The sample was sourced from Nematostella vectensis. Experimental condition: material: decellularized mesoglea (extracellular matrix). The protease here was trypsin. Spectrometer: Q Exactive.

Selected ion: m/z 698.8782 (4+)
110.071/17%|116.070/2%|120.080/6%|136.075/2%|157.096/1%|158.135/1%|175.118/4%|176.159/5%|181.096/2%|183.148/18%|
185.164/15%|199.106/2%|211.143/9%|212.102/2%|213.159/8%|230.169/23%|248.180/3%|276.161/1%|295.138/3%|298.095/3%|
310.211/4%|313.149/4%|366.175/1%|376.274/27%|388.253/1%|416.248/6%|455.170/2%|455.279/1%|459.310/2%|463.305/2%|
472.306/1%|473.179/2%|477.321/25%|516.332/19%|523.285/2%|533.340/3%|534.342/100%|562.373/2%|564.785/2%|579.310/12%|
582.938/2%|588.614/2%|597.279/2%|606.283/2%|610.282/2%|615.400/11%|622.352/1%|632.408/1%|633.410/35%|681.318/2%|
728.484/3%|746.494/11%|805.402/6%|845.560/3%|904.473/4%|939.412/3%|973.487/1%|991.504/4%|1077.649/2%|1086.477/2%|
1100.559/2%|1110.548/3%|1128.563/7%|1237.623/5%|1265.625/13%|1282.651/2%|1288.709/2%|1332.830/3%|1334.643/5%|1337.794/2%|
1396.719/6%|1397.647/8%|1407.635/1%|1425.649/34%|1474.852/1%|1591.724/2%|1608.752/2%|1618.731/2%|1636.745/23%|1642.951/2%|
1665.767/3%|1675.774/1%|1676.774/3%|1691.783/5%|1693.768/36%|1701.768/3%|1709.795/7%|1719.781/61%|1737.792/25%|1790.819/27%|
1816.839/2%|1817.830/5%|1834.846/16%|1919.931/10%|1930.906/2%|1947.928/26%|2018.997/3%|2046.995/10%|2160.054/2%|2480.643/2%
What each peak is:
110.071,imm H
136.075,imm Y
157.096,internal-VG
181.096,internal-TP-H2O
183.148,internal-PI-CO
185.164,internal-IV-CO
199.106,internal-TP
211.143,internal-PI
212.102,internal-PN
213.159,internal-IV
230.169,cleaved tag
295.138,internal-PNT-H2O
298.095,internal-HC[Carbamidomethyl]
310.211,internal-PIV
313.149,internal-PNT
376.274,y_1
388.253,a_1
416.248,b_1
459.310,y_2-H2O
473.179,internal-C[Carbamidomethyl]PNT
477.321,y_2
516.332,y_3-H2O
523.285,internal-PNTPI
534.342,y_3
564.785,b_7++
579.310,b_2
615.400,y_4-H2O
622.352,internal-PNTPIV
633.410,y_4
728.484,y_5-H2O
746.494,y_5
805.402,b_4
845.560,y_6
904.473,b_5
973.487,b_6-H2O
991.504,b_6
1110.548,b_7-H2O
1128.563,b_7
1237.623,a_8
1265.625,b_8
1397.647,a_9
1407.635,b_9-H2O
1425.649,b_9
1608.752,a_11
1618.731,b_11-H2O
1636.745,b_11
1709.795,a_12
1719.781,b_12-H2O
1737.792,b_12
1816.839,b_13-H2O
1817.830,b_13-NH3
1834.846,b_13
1919.931,a_14
1930.906,b_14-NH3
1947.928,b_14
2018.997,a_15
2046.995,b_15
Proposed sequence: [TMT6plex]-WYPEVSHHC[Carbamidomethyl]PNTPIVLVGTK[TMT6plex] [confident, 99%]
Mods: a TMT 6/10/11-plex tag on the N-terminus, carbamidomethylation on C9 and a TMT 6/10/11-plex tag on K20 | Theoretical neutral mass: 2791.4885 Da | Explained intensity: 80% | Cleavages seen: 17 of 19 | Source protein: Ras-related C3 botulinum toxin substrate 1 (NEMVEDRAFT_v1g244319, A7SCK6) | Protein positions: 97-116 | Organism: Nematostella vectensis | Residues whose order the peaks leave open: P3-E4, P10-N11